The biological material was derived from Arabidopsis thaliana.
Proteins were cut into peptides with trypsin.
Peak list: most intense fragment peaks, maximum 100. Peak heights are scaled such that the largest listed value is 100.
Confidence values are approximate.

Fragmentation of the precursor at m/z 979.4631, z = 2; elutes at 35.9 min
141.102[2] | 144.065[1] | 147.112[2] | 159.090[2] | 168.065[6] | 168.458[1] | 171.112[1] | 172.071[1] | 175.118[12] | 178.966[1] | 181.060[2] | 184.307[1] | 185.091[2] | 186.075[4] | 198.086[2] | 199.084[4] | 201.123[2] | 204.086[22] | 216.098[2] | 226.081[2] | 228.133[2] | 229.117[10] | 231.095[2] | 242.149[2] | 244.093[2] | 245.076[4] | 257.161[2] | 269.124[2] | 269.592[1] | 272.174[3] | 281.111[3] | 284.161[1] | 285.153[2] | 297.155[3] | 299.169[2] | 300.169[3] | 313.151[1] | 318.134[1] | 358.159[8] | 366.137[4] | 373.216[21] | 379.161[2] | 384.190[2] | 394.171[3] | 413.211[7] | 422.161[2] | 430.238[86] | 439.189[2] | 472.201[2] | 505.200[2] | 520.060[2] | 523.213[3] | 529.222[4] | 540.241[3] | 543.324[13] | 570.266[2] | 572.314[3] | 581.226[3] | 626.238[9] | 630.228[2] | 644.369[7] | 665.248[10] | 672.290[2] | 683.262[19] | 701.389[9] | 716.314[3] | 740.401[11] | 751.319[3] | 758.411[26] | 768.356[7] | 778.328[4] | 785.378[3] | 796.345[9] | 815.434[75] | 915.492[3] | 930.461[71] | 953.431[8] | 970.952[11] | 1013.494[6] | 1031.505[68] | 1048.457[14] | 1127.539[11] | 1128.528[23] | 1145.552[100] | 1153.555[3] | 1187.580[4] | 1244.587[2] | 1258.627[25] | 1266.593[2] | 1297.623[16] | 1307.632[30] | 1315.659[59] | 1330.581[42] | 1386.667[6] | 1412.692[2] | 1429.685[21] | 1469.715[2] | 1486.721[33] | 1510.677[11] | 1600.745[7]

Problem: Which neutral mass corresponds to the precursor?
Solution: A neutral mass of 1956.912 Da follows from (m/z − 1.00728) × 2.

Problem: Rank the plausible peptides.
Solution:
1. LDENGNGLNTN(deam)GGGTIGPTR, 99%

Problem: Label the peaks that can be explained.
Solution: internal GL at 171.112, internal NG at 172.071, y1 at 175.118, internal NT-H2O at 198.086, a2 at 201.123, internal NT at 216.098, internal EN-H2O at 226.081, internal LN at 228.133, b2 at 229.117, internal EN at 244.093, internal DE at 245.076, internal NGL at 285.153, b3 at 358.159, y3 at 373.216, y4-NH3 at 413.211, y4 at 430.238, b4 at 472.201, b5 at 529.222, y5 at 543.324, b6-NH3 at 626.238, y6 at 644.369, b7-NH3 at 683.262, y7 at 701.389, y8-H2O at 740.401, y8 at 758.411, b8-NH3 at 796.345, y9 at 815.434, y10 at 930.461, parent-NH3 2+ at 970.952, y11-H2O at 1013.494, y11 at 1031.505, y12-H2O at 1127.539, y12-NH3 at 1128.528, y12 at 1145.552, y13 at 1258.627, y14 at 1315.659, y15 at 1429.685, y16 at 1486.721, b16-H2O at 1510.677, y17 at 1600.745

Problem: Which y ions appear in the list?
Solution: y1, y3, y4, y5, y6, y7, y8, y9, y10, y11, y12, y13, y14, y15, y16 and y17.

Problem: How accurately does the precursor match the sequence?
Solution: Expected m/z 979.4641; deviation -1.1 ppm.